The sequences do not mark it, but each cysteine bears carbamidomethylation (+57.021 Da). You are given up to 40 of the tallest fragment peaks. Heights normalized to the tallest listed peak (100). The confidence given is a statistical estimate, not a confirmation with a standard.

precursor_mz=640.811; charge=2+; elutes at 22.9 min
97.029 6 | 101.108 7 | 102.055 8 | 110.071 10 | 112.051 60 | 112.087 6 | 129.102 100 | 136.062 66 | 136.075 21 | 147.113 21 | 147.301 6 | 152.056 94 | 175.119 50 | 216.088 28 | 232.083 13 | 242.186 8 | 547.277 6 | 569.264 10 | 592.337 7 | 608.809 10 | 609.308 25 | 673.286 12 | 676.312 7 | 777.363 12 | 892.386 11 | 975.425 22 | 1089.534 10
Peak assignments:
101.108,a1
102.055,immonium E
112.087,immonium R-NH3
175.119,y1
242.186,b2
547.277,y5
608.809,precursor-CH4SO^2
676.312,y6
777.363,y7
892.386,y8
975.425,y9-CH4SO
Rank 1: KLM[+15.9949]DTEGLSDR, strong, 90%
PTMs: oxidation on M3 | Elemental formula: C51H89N15O21S | Monoisotopic mass: 1279.6078 Da | Cleavages seen: 6 of 10 | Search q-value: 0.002 | From protein: Sugar phosphate transporter domain-containing protein (PANT1444_LOCUS14449, A0A7S0HSB8) | Position in protein: 246-256 | Species: Phaeocystis antarctica | Neutral mass: 1279.607 Da

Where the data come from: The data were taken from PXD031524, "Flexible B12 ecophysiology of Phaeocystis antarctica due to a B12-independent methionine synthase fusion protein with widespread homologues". Taxon: Phaeocystis antarctica. The peptides result from digestion with trypsin. MS/MS acquired on Q Exactive.